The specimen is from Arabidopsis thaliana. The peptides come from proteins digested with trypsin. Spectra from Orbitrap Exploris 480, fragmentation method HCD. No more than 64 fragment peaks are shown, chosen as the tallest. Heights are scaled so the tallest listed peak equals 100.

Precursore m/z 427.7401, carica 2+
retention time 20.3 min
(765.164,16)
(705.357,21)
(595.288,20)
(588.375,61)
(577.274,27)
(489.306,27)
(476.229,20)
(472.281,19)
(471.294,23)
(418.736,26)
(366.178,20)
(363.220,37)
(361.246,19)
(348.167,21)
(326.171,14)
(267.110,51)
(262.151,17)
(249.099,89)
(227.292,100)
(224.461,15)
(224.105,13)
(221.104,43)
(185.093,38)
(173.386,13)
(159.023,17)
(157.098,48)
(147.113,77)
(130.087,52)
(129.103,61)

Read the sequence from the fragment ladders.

The neutral mass calculated from the precursor m/z 427.7401 and charge 2+ is 853.466 Da.

For the y series, read from the C-terminus and start from water plus a proton (19.018):
y1 147.113: +128.095 = K
y3 361.246: +214.133 = maybe L/I + T; order not shown
y4 489.306: +128.060 = Q
y5 588.375: +99.069 = V
MH+ exceeds the last y ion by 266.10, corresponding to maybe E + H; order not shown

We read the b series from the N-terminus, starting from a proton (1.007):
b2 267.110: +266.103 = maybe E + H; order not shown
b3 366.178: +99.068 = V
b5 595.288: +229.110 = maybe Q + T; order not shown
Mass difference, last b ion to MH+ minus H2O: 241.17 = maybe K + L/I; order not shown

Between the cleavages of b 595.288 and y 361.246, by the precursor mass: 101.05 = T
Between the cleavages of b 595.288 and y 147.113, by the precursor mass: 113.08 = L/I

Combined: <266.103>VQTLK. These steps give only the mass of each gap. L = Leu or Ile.

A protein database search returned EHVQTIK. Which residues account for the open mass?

The gap of 266.103 is EH, calculated 266.102.
The whole peptide comes to 853.466 Da, against 853.466 measured.

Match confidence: 0.99
Assigned peaks: y1 = 147.11, y3 = 361.25, y4 = 489.31, y5 = 588.38, y6^2 = 363.22, b2 = 267.11, b3 = 366.18, b5 = 595.29, y1-18 = 129.10, y1-17 = 130.09, y4-18 = 471.29, y4-17 = 472.28, b2-18 = 249.10, b3-18 = 348.17, b4-18 = 476.23, b5-18 = 577.27, precursor-18^2 = 418.74